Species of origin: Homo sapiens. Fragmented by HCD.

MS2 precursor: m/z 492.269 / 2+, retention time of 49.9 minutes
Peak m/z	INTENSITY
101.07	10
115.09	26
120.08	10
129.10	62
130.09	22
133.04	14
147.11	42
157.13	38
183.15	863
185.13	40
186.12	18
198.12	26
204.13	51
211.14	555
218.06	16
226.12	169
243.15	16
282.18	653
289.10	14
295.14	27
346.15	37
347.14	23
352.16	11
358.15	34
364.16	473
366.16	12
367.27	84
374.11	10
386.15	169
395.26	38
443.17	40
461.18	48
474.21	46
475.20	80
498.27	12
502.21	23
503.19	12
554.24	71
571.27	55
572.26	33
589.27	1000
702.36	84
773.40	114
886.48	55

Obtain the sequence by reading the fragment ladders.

Precursor m/z 492.269 at 2+ works out to 982.523 Da neutral mass.

y ions read from the C-terminal end; the starting point is water plus a proton (19.018):
y1 147.11: +128.09 = K
y2 204.13: +57.02 = G
y3 364.16: +160.03 = C(+57.02)
y5 589.27: +225.11 = a gap (could be P + Q, in either order)
y6 702.36: +113.09 = L/I
y7 773.40: +71.04 = A
y8 886.48: +113.08 = L/I
Whole peptide (MH+) minus the last y ion: 97.05 = P

b-ion ladder, read starting at the N-terminus, from a single proton (1.007):
b2 211.14: +210.13 = a gap (could be L/I + P, in either order)
b3 282.18: +71.04 = A
b4 395.26: +113.08 = L/I

Result: PLAL(225.11 Da)C(+57.02)GK, incomplete where a mass is shown. Leu and Ile weigh the same, so both are written L.

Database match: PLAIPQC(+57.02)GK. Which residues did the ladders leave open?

PQ accounts for the 225.11 gap (calc. 225.111).
The peptide's calculated mass is 982.527 Da.

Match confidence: 99%
What each peak is: imm. Q 101.07 | y1-H2O 129.10 | y1-NH3 130.09 | imm. C(cam) 133.04 | y1 147.11 | internal LA-CO 157.13 | a2 183.15 | internal LA 185.13 | y2-H2O 186.12 | internal PQ-CO 198.12 | y2 204.13 | b2 211.14 | internal C(+57.02)G 218.06 | internal PQ 226.12 | b3 282.18 | internal QC(+57.02) 289.10 | y5²⁺ 295.14 | y3-H2O 346.15 | y3-NH3 347.14 | y3 364.16 | a4 367.27 | internal PQC(+57.02) 386.15 | b4 395.26 | internal PQC(+57.02)G 443.17 | y4-H2O 474.21 | y4-NH3 475.20 | y5 589.27 | y6 702.36 | y7 773.40 | y8 886.48